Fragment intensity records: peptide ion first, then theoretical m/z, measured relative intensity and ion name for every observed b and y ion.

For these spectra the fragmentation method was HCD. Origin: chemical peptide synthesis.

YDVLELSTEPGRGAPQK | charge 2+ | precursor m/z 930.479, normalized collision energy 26
279.098 | 7.8 <b2>
372.224 | 59.5 <y3>
378.166 | 36.0 <b3>
491.250 | 9.1 <b4>
500.283 | 10.6 <y5>
620.293 | 22.4 <b5>
685.357 | 6.2 <y13²⁺>
733.377 | 11.3 <b6>
741.899 | 7.9 <y14²⁺>
791.433 | 63.4 <y15²⁺>
810.458 | 100.0 <y8>
921.456 | 83.2 <b8>
939.501 | 24.1 <y9>
1040.548 | 30.0 <y10>
1127.580 | 49.1 <y11>
1240.664 | 46.0 <y12>
1369.707 | 27.4 <y13>
1488.733 | 32.0 <b14>

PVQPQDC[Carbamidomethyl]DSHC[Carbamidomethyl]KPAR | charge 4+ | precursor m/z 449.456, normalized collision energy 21
197.128 | 11.6 <b2>
325.187 | 47.6 <b3>
343.209 | 6.4 <y3>
377.499 | 16.5 <y9³⁺>
415.841 | 5.2 <y10³⁺>
428.216 | 10.0 <y7²⁺>
485.730 | 28.5 <y8²⁺>
490.879 | 25.0 <y12³⁺>
533.565 | 6.0 <y13³⁺>
550.298 | 6.1 <b5>
565.745 | 42.6 <y9²⁺>
623.259 | 100.0 <y10²⁺>
631.334 | 4.1 <y5>
665.325 | 6.3 <b6>
735.814 | 6.7 <y12²⁺>

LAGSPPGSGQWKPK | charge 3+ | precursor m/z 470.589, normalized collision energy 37
147.113 | 25.3 <y1>
185.128 | 42.5 <b2>
242.150 | 11.8 <b3>
244.166 | 100.0 <y2>
329.182 | 5.1 <b4>
372.261 | 10.9 <y3>
426.235 | 3.4 <b5>
492.767 | 58.2 <y9²⁺>
541.293 | 87.7 <y10²⁺>
558.340 | 8.9 <y4>
686.398 | 1.9 <y5>
724.362 | 4.5 <b9>
743.420 | 7.6 <y6>
830.452 | 5.5 <y7>
887.473 | 26.7 <y8>
984.526 | 66.0 <y9>
1081.579 | 4.8 <y10>

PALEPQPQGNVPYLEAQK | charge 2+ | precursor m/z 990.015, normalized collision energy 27
147.113 | 5.0 <y1>
169.097 | 24.9 <b2>
275.171 | 6.9 <y2>
282.181 | 32.3 <b3>
346.208 | 19.8 <y3>
411.224 | 100.0 <b4>
475.251 | 13.6 <y4>
508.277 | 5.4 <b5>
588.335 | 7.8 <y5>
636.335 | 34.9 <b6>
672.351 | 30.7 <y12²⁺>
733.388 | 0.9 <b7>
736.381 | 1.3 <y13²⁺>
751.398 | 2.2 <y6>
784.907 | 49.7 <y14²⁺>
848.451 | 51.6 <y7>
861.446 | 4.4 <b8>
905.970 | 1.6 <y16²⁺>
918.468 | 1.5 <b9>
941.489 | 0.7 <y17²⁺>
947.520 | 6.6 <y8>
1032.511 | 3.5 <b10>
1061.563 | 2.5 <y9>
1118.584 | 9.5 <y10>
1131.579 | 18.5 <b11>
1228.632 | 0.7 <b12>
1246.643 | 1.2 <y11>
1343.695 | 52.6 <y12>
1391.695 | 2.1 <b13>
1471.754 | 1.4 <y13>
1504.779 | 2.0 <b14>
1568.807 | 40.4 <y14>
1633.822 | 2.3 <b15>
1697.849 | 1.7 <y15>
1704.859 | 1.3 <b16>

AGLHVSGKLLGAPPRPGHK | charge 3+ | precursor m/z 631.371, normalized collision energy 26
129.066 | 14.4 <b2>
147.113 | 45.7 <y1>
379.209 | 31.0 <b4>
394.730 | 47.6 <y7²⁺>
432.259 | 19.1 <b9²⁺>
478.277 | 50.0 <b5>
488.801 | 23.8 <b10²⁺>
515.301 | 19.6 <y10²⁺>
552.830 | 54.4 <b12²⁺>
571.843 | 16.2 <y11²⁺>
691.400 | 14.7 <y6>
707.917 | 54.8 <y14²⁺>
757.452 | 29.5 <y15²⁺>
788.453 | 100.0 <y7>
825.981 | 31.3 <y16²⁺>
873.500 | 17.0 <b18²⁺>
882.523 | 38.1 <y17²⁺>
916.511 | 39.7 <y9>
1104.652 | 20.1 <b12>

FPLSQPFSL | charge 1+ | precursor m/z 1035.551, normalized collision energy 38
132.102 | 2.5 <y1>
219.134 | 13.1 <y2>
245.128 | 100.0 <b2>
358.213 | 20.5 <b3>
366.202 | 6.6 <y3>
445.245 | 26.9 <b4>
463.255 | 18.3 <y4>
573.303 | 18.1 <b5>

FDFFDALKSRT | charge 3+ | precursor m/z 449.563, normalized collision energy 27
246.150 | 1.1 <y4²⁺>
263.103 | 32.8 <b2>
276.167 | 1.2 <y2>
302.692 | 1.5 <y5²⁺>
338.211 | 9.5 <y6²⁺>
363.199 | 11.6 <y3>
395.725 | 13.2 <y7²⁺>
410.171 | 8.3 <b3>
469.259 | 42.1 <y8²⁺>
491.294 | 17.2 <y4>
542.793 | 99.4 <y9²⁺>
600.306 | 100.0 <y10²⁺>
604.378 | 10.9 <y5>
672.266 | 0.4 <b5>
675.415 | 9.5 <y6>
743.304 | 0.2 <b6>
790.442 | 17.4 <y7>
937.510 | 6.4 <y8>

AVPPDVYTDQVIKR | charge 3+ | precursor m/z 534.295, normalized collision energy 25
171.113 | 8.3 <b2>
175.119 | 1.5 <y1>
208.653 | 0.2 <y3²⁺>
258.187 | 0.2 <y4²⁺>
268.166 | 0.3 <b3>
303.214 | 0.6 <y2>
322.216 | 3.2 <y5²⁺>
416.298 | 2.4 <y3>
430.253 | 0.3 <y7²⁺>
511.785 | 0.9 <y8²⁺>
515.366 | 1.1 <y4>
561.319 | 0.9 <y9²⁺>
618.833 | 1.9 <y10²⁺>
643.425 | 1.0 <y5>
667.359 | 17.2 <y11²⁺>
715.886 | 100.0 <y12²⁺>
742.377 | 0.2 <b7>
758.452 | 0.2 <y6>
859.500 | 0.5 <y7>
1022.563 | 0.8 <y8>
1236.658 | 0.2 <y10>

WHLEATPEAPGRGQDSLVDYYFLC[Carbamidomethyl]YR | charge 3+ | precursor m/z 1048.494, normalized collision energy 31
175.119 | 5.6 <y1>
306.152 | 1.3 <y4²⁺>
324.146 | 100.0 <b2>
437.230 | 32.8 <b3>
498.213 | 1.4 <y3>
566.272 | 10.1 <b4>
611.297 | 2.6 <y4>
637.309 | 9.5 <b5>
738.357 | 10.2 <b6>
758.365 | 3.5 <y5>
823.390 | 2.0 <b15²⁺>
921.429 | 3.1 <y6>
964.452 | 3.3 <b8>
1030.495 | 2.3 <b19²⁺>
1054.997 | 10.2 <y17²⁺>
1084.492 | 21.9 <y7>
1090.515 | 16.0 <y18²⁺>
1199.519 | 3.9 <y8>
1203.563 | 53.2 <y20²⁺>
1254.087 | 22.2 <y21²⁺>
1289.605 | 25.3 <y22²⁺>
1298.587 | 2.5 <y9>
1323.635 | 4.1 <b23²⁺>
1354.126 | 36.9 <y23²⁺>
1402.686 | 3.2 <b13>
1410.668 | 56.2 <y24²⁺>
1411.672 | 44.9 <y10>
1498.703 | 10.2 <y11>

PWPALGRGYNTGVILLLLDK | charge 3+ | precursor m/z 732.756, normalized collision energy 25
147.113 | 1.0 <y1>
262.140 | 0.7 <y2>
284.139 | 43.1 <b2>
375.224 | 0.6 <y3>
488.308 | 0.6 <y4>
601.392 | 0.6 <y5>
607.309 | 0.8 <b11²⁺>
635.820 | 0.5 <b12²⁺>
685.354 | 1.7 <b13²⁺>
714.476 | 0.9 <y6>
741.896 | 1.0 <b14²⁺>
798.438 | 0.6 <b15²⁺>
816.478 | 2.6 <y15²⁺>
827.560 | 1.3 <y7>
854.980 | 1.7 <b16²⁺>
873.020 | 1.6 <y16²⁺>
908.538 | 1.7 <y17²⁺>
957.065 | 100.0 <y18²⁺>
983.650 | 0.6 <y9>
1050.104 | 1.3 <y19²⁺>

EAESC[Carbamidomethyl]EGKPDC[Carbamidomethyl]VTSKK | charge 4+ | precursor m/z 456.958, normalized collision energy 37
147.113 | 52.9 <y1>
201.087 | 21.1 <b2>
275.208 | 21.9 <y2>
362.240 | 26.9 <y3>
463.287 | 100.0 <y4>
467.737 | 43.5 <y8²⁺>
470.223 | 11.5 <y12³⁺>
531.784 | 10.0 <y9²⁺>
560.295 | 19.8 <y10²⁺>
562.356 | 15.3 <y5>
624.816 | 23.5 <y11²⁺>
722.387 | 16.9 <y6>
837.413 | 12.5 <y7>
934.466 | 96.6 <y8>

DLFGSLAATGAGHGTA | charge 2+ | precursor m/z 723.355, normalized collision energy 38
229.118 | 100.0 <b2>
376.187 | 19.8 <b3>
433.208 | 12.6 <b4>
520.240 | 13.3 <b5>
570.263 | 25.7 <y7>
671.311 | 38.2 <y8>
742.348 | 46.5 <y9>
813.385 | 41.7 <y10>
926.469 | 21.1 <y11>
1070.522 | 17.7 <y13>

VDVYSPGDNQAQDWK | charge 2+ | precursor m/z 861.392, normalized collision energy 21
147.113 | 3.7 <y1>
215.103 | 3.6 <b2>
314.171 | 25.2 <b3>
333.192 | 8.6 <y2>
448.219 | 7.2 <y3>
477.234 | 13.6 <b4>
564.266 | 34.4 <b5>
576.278 | 4.6 <y4>
579.762 | 25.3 <y10²⁺>
623.278 | 22.5 <y11²⁺>
647.315 | 4.1 <y5>
661.319 | 1.4 <b6>
704.810 | 19.6 <y12²⁺>
718.341 | 0.9 <b7>
754.344 | 11.1 <y13²⁺>
775.373 | 2.0 <y6>
811.858 | 1.9 <y14²⁺>
833.368 | 2.0 <b8>
889.416 | 4.7 <y7>
947.411 | 0.9 <b9>
1004.443 | 1.6 <y8>
1061.465 | 5.2 <y9>
1075.469 | 1.8 <b10>
1146.506 | 2.1 <b11>
1158.517 | 100.0 <y10>
1245.549 | 36.3 <y11>
1274.565 | 2.8 <b12>
1389.592 | 3.8 <b13>
1408.613 | 8.5 <y12>
1507.681 | 0.6 <y13>
1575.671 | 2.1 <b14>

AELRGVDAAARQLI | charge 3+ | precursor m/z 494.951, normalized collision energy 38
132.102 | 33.4 <y1>
201.087 | 26.3 <b2>
245.186 | 4.9 <y2>
371.198 | 6.3 <b7²⁺>
470.272 | 12.4 <b4>
527.294 | 7.6 <b5>
529.346 | 18.2 <y4>
555.804 | 55.3 <b11²⁺>
585.341 | 16.7 <y11²⁺>
600.383 | 86.1 <y5>
619.834 | 40.5 <b12²⁺>
626.362 | 10.7 <b6>
641.883 | 49.1 <y12²⁺>
671.420 | 59.2 <y6>
676.376 | 8.8 <b13²⁺>
706.404 | 14.3 <y13²⁺>
741.389 | 100.0 <b7>
812.426 | 27.8 <b8>
857.484 | 11.5 <y8>
883.463 | 6.5 <b9>
954.500 | 4.0 <b10>
1013.574 | 3.4 <y10>